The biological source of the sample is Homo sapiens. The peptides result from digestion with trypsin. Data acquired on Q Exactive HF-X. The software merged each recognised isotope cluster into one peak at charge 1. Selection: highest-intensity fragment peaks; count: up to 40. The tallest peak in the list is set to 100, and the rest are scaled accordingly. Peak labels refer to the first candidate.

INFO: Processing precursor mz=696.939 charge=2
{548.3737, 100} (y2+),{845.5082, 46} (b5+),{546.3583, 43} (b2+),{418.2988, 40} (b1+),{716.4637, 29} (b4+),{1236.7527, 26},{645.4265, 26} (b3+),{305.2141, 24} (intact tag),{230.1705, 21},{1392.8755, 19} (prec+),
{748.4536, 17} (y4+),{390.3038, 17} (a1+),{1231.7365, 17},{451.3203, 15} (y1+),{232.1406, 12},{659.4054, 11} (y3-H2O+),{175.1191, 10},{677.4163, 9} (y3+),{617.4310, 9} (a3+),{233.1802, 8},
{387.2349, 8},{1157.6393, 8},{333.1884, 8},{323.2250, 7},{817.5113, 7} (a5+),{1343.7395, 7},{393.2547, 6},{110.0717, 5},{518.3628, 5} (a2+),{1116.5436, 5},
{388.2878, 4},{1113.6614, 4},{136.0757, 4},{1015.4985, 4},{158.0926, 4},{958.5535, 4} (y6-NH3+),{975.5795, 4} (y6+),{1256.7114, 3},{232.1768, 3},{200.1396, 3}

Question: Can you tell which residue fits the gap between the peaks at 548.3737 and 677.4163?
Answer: The residue matching the gap of 129.0426 is glutamate (E), residue mass 129.0426.

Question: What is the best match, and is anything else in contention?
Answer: [TMTpro]-LQVAEPK[TMTpro] (0.99)

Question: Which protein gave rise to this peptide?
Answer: Isoform 7 of Obscurin (OBSCN, Q5VST9-7), residues 1709 to 1715.